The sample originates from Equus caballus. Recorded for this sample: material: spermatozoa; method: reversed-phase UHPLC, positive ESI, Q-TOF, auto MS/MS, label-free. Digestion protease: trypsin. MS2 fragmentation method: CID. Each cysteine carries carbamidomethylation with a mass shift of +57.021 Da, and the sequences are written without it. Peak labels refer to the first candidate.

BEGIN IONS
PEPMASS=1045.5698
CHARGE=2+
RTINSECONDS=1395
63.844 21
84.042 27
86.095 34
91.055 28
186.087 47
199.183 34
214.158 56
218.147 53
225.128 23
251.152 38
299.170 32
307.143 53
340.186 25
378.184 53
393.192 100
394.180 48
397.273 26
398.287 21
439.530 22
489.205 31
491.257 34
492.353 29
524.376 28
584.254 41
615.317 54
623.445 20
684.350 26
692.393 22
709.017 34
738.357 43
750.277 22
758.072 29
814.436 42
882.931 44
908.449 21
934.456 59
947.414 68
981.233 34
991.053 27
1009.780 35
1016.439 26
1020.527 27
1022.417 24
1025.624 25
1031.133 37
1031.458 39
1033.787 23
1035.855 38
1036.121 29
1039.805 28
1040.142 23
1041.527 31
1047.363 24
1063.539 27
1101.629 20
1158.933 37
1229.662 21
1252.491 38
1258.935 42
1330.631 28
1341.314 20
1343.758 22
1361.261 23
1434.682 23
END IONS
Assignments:
307.143	y2+
378.184	y3+
1330.631	y11+
623.445	b6+
1343.758	b12+
492.353	b5-H2O+
199.183	a2+
86.095	L/I immonium
Rank 1: LLALVIHPEEEVQIQACK
P(correct): 0.90
Monoisotopic mass: 2089.1242 Da
Cleavages seen: 5 of 17
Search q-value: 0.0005
From protein: Armadillo repeat containing 12 (ARMC12, F6ZT76)
Species: Equus caballus
Measured neutral mass: 2089.125 Da